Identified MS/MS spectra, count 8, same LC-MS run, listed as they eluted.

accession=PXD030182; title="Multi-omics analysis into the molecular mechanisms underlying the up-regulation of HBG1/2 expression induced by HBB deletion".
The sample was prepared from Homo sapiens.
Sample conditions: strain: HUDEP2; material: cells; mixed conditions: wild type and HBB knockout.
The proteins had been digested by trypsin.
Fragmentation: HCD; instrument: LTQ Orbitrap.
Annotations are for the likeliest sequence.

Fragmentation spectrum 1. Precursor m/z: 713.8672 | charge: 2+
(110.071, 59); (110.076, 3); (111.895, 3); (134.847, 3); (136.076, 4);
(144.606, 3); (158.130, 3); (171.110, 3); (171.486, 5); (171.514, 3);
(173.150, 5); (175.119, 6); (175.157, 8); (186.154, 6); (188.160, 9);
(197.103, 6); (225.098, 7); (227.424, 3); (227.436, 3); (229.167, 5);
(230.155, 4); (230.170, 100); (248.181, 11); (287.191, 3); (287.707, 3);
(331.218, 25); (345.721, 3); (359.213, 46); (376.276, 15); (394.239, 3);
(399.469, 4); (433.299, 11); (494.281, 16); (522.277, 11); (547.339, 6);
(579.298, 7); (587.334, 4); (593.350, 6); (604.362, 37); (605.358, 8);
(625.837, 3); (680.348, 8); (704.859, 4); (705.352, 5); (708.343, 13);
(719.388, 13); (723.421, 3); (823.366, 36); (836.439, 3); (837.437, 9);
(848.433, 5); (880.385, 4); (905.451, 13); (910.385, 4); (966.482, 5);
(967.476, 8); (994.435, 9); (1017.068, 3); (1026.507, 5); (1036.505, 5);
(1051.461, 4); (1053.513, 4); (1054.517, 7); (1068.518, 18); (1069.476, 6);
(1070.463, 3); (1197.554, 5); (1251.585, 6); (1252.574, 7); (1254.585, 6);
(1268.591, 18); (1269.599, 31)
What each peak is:
230.170,tag ion
359.213,b1
604.362,y4
823.366,b5
331.218,a1
1068.518,y8
494.281,a2
376.276,y1
905.451,y7
708.343,b4
719.388,y5
433.299,y2
522.277,b2
994.435,b7
680.348,a4
579.298,b3
547.339,y3
848.433,y6
705.352,prec-NH3(2+)
1051.461,b8
587.334,y4-NH3
136.076,imm Y
880.385,b6
704.859,prec-H2O(2+)
Best candidate: (+229.16)-EYGEDGNGK(+229.16)
Probability correct: 99%
Could also be: -
Cleavages seen: 8 of 8 | From protein: Carnosine N-methyltransferase (CARNMT1, Q8N4J0)

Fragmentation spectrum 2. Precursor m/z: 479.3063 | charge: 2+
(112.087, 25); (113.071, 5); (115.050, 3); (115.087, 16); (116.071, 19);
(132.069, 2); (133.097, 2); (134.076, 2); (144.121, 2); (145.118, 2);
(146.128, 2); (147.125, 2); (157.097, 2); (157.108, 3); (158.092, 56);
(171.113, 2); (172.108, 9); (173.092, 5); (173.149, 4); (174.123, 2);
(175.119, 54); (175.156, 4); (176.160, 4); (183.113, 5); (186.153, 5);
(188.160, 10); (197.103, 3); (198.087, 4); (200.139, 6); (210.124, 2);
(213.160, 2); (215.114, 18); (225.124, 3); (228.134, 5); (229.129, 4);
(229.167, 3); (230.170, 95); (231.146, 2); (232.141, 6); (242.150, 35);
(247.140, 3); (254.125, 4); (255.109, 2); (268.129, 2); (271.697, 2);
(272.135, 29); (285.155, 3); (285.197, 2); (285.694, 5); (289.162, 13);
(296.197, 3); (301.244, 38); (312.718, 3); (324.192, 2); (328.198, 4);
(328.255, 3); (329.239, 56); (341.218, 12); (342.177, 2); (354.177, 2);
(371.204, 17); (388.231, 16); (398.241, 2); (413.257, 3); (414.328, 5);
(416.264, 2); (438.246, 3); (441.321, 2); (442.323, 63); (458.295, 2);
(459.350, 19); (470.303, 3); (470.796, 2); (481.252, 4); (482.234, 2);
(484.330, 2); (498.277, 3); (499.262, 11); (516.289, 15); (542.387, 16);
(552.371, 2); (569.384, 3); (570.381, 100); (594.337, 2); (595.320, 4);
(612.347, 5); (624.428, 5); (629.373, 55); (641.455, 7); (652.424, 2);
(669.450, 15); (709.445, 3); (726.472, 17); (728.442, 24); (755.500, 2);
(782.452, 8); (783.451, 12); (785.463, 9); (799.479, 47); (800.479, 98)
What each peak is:
570.381,b3
230.170,tag ion
442.323,b2
329.239,b1
158.092,y1-NH3
629.373,y6
175.119,y1
301.244,a1
242.150,LQ internal
272.135,y3-NH3
112.087,imm R-NH3
215.114,y2-NH3
371.204,y4-NH3
726.472,b5
388.231,y4
542.387,a3
669.450,b4
516.289,y5
289.162,y3
341.218,LQV internal
499.262,y5-NH3
641.455,a4
200.139,QV-CO internal
232.141,y2
414.328,a2
228.134,QV internal
612.347,y6-NH3
157.108,y1-H2O
470.303,prec-H2O(2+)
115.050,GG internal
285.155,QVG internal
709.445,b5-NH3
470.796,prec-NH3(2+)
157.097,VG internal
398.241,LQVG internal
342.177,QVGG internal
652.424,b4-NH3
552.371,b3-H2O
Best candidate: (+229.16)-VLQVGGR
Probability correct: 99%
Could also be: -
Cleavages seen: 6 of 6 | From protein: eEF1A lysine and N-terminal methyltransferase (METTL13, Q8N6R0)

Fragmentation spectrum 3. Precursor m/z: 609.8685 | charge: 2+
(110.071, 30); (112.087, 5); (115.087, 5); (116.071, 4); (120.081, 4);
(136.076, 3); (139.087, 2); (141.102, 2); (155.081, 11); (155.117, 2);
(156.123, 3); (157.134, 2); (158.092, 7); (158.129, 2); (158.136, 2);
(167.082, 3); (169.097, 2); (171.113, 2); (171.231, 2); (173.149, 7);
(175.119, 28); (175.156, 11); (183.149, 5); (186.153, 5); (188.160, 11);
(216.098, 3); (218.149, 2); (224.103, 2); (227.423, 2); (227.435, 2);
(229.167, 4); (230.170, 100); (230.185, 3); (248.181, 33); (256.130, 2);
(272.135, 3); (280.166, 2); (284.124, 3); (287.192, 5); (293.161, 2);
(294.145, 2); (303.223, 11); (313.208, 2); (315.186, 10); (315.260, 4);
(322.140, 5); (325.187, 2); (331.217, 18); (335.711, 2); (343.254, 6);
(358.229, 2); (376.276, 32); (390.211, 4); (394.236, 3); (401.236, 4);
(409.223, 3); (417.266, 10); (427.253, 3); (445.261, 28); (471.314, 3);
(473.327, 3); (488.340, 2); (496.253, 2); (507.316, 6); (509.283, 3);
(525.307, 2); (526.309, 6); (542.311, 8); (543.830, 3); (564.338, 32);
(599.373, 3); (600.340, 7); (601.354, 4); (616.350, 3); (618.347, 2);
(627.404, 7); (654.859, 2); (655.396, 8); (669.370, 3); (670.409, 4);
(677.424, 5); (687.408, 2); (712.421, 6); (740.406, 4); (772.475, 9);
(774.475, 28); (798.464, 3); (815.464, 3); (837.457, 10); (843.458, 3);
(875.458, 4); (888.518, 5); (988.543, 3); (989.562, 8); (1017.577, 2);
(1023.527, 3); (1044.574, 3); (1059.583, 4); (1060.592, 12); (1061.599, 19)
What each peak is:
230.170,tag ion
564.338,y3
376.276,y1
445.261,b2
774.475,y5
331.217,b1
303.223,a1
417.266,a2
542.311,b3
655.396,b4
627.404,a4
507.316,y2
712.421,b5
888.518,y6
677.424,y4
601.354,prec-NH3(2+)
843.458,b6
427.253,b2-H2O
815.464,a6
325.187,NPI internal
Best candidate: (+229.16)-TNPIGMK(+229.16)
Probability correct: 99%
Could also be: -
Cleavages seen: 6 of 6

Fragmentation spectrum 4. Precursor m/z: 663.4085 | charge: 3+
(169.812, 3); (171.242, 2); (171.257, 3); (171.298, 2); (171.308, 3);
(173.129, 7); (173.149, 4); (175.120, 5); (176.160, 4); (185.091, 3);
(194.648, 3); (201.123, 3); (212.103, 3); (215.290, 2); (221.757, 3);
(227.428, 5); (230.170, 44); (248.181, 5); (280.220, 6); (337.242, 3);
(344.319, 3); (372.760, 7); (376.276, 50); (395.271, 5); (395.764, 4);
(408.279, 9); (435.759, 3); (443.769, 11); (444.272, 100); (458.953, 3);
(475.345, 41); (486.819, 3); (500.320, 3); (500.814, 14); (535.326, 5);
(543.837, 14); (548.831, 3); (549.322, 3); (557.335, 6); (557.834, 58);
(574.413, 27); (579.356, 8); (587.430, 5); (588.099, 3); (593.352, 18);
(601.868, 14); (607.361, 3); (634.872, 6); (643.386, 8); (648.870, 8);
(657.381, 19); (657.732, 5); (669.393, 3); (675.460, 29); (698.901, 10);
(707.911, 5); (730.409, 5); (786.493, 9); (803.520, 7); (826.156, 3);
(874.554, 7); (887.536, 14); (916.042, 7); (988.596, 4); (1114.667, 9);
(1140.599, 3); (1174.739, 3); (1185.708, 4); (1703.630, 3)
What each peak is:
444.272,b4(2+)
557.834,b6(2+)
376.276,y1
230.170,tag ion
475.345,y2
675.460,y4
574.413,y3
657.381,b8(2+)
593.352,b7(2+)
887.536,b4
500.814,b5(2+)
698.901,b9-H2O(2+)
1114.667,b6
786.493,y5-NH3
648.870,b8-NH3(2+)
874.554,y6
803.520,y5
173.129,TV-CO internal
587.430,b1
707.911,b9(2+)
657.732,prec-NH3(3+)
1185.708,b7
988.596,y7
201.123,TV internal
435.759,b4-NH3(2+)
548.831,b6-H2O(2+)
549.322,b6-NH3(2+)
Best candidate: (+229.16)-K(+229.16)NADLNAQTVVK(+229.16)
Probability correct: 99%
Could also be: -
Cleavages seen: 9 of 11 | From protein: Protein PRRC2C (PRRC2C, Q9Y520)

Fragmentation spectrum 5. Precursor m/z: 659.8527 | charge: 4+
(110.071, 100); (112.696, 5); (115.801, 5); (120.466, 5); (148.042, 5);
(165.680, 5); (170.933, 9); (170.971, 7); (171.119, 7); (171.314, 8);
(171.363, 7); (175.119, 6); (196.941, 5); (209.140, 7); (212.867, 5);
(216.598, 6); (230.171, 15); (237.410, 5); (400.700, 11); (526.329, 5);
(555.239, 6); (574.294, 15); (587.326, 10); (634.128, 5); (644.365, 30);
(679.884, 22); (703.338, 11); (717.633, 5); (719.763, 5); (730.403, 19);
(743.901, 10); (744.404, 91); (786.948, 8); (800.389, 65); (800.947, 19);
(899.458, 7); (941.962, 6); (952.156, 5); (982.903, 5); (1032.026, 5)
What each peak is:
110.071,imm H
744.404,b9(2+)
800.389,y7
644.365,b7(2+)
679.884,b8(2+)
800.947,b10(2+)
574.294,y5
230.171,tag ion
703.338,y6
400.700,y7(2+)
587.326,b3
899.458,y8
555.239,PEEQA internal
175.119,y1
Best candidate: (+229.16)-DELIK(+229.16)DDAEIHVPEEQAAR
Probability correct: 99%
Could also be: -
Cleavages seen: 10 of 18 | From protein: DENN domain-containing protein 4C (DENND4C, Q5VZ89)

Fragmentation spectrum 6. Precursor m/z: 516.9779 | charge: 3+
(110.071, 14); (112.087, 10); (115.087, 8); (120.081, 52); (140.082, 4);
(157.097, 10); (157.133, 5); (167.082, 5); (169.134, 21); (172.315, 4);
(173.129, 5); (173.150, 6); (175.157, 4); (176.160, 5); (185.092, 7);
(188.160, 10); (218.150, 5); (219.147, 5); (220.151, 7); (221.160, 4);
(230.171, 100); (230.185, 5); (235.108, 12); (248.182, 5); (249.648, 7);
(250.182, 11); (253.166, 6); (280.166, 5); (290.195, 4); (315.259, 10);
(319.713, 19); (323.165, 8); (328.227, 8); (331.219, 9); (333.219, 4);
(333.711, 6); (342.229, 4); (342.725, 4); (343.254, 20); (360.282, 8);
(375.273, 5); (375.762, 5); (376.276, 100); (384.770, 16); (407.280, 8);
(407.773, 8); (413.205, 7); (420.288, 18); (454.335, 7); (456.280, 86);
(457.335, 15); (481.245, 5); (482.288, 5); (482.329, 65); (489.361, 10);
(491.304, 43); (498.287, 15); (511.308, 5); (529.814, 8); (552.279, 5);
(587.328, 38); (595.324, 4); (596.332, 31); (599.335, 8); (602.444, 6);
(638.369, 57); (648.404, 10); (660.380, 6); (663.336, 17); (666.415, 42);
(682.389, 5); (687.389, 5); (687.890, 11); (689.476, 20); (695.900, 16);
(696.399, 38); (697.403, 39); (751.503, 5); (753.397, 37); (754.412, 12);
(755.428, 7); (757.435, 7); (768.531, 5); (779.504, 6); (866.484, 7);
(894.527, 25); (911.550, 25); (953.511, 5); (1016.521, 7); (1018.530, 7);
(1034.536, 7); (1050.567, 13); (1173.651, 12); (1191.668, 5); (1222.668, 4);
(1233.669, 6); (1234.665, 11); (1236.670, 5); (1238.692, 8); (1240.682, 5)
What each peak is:
376.276,y1
230.171,tag ion
456.280,b6(2+)
482.329,b2-NH3
638.369,y3
120.081,imm F
491.304,y2
666.415,b4-NH3
587.328,b8(2+)
753.397,y4
894.527,b6-NH3
911.550,b6
343.254,b1
1050.567,y7
1173.651,b8
250.182,b2(2+)
157.097,PS-CO internal
112.087,imm R-NH3
315.259,a1
529.814,b7(2+)
866.484,y5
413.205,PSLD internal
185.092,PS internal
333.711,b4-NH3(2+)
779.504,b5-NH3
167.082,PS-H2O internal
953.511,y6
333.219,b4-H2O(2+)
290.195,b3-NH3(2+)
595.324,y8-NH3(2+)
Best candidate: (+229.16)-LRPSLDFDK(+229.16)
Probability correct: 99%
Could also be: -
Cleavages seen: 8 of 8 | From protein: Protein FAM53C (FAM53C, Q9NYF3)

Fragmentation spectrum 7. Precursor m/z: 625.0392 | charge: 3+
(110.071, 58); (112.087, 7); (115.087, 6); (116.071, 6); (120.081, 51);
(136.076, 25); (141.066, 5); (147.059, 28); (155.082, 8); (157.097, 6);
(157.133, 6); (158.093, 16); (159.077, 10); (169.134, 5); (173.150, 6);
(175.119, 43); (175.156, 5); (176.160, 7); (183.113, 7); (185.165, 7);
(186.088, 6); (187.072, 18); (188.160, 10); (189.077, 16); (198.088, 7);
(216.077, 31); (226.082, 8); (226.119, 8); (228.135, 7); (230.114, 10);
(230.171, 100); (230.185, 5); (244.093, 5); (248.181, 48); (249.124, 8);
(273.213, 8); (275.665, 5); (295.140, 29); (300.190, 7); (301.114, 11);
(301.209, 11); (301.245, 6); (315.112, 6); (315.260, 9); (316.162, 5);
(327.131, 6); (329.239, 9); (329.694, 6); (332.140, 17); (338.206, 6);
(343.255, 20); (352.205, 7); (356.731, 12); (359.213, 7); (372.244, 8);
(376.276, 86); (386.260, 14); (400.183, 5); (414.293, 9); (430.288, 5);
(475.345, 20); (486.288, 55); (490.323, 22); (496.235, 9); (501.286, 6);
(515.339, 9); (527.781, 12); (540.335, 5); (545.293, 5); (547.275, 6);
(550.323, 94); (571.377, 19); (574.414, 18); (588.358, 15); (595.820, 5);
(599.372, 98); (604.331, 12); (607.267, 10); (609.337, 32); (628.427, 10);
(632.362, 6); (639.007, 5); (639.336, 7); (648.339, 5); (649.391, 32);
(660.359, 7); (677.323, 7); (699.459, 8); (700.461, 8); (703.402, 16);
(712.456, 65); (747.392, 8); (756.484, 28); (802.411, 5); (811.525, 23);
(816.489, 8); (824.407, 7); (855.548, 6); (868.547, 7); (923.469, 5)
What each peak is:
230.171,tag ion
599.372,b4
550.323,y2
376.276,y1
712.456,b5
486.288,b3
649.391,y3
811.525,b6
571.377,a4
301.209,b1
301.114,GEN internal
273.213,a1
372.244,b2
868.547,b7
632.362,y3-NH3
400.183,VGEN internal
275.665,y2(2+)
Best candidate: [+229.1629]-AANILVGENLVC[+71.0371]K[+229.1629]
Probability correct: 90%
Could also be: -

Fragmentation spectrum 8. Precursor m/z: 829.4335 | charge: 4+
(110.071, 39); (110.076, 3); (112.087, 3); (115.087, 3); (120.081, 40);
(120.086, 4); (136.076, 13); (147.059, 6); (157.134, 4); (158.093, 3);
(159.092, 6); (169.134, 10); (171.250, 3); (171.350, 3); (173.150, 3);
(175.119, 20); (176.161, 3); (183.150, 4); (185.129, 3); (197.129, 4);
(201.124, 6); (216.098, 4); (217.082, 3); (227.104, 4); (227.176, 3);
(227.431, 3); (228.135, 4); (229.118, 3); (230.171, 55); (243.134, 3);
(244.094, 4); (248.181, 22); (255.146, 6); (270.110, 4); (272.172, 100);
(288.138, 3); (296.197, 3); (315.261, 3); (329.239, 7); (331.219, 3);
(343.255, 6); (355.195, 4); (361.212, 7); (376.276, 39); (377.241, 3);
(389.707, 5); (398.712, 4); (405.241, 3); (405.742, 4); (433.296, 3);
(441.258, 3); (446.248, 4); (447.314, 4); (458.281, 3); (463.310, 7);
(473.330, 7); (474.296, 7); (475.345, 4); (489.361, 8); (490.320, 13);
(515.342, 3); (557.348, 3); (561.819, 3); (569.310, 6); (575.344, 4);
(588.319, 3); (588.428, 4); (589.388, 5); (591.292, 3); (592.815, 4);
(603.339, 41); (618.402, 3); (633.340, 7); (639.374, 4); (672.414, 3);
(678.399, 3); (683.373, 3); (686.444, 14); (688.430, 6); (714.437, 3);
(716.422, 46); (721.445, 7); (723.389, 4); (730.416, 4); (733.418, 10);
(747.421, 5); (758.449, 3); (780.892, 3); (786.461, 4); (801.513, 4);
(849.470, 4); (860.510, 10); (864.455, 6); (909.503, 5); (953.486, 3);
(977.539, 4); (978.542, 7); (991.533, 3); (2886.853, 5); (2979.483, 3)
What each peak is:
230.171,tag ion
120.081,imm F
376.276,y1
110.071,imm H
686.444,y4
490.320,y2
329.239,b1
633.340,b9(2+)
569.310,b8(2+)
159.092,imm W
389.707,b5-H2O(2+)
909.503,b6
589.388,y3
398.712,b5(2+)
355.195,b4(2+)
446.248,b6-H2O(2+)
Best candidate: (+229.16)-VHNESILDQVWNIFSEASNSEPVNK(+229.16)
Probability correct: 90%
Could also be: -
Cleavages seen: 10 of 24 | From protein: Cell growth-regulating nucleolar protein (LYAR, Q9NX58)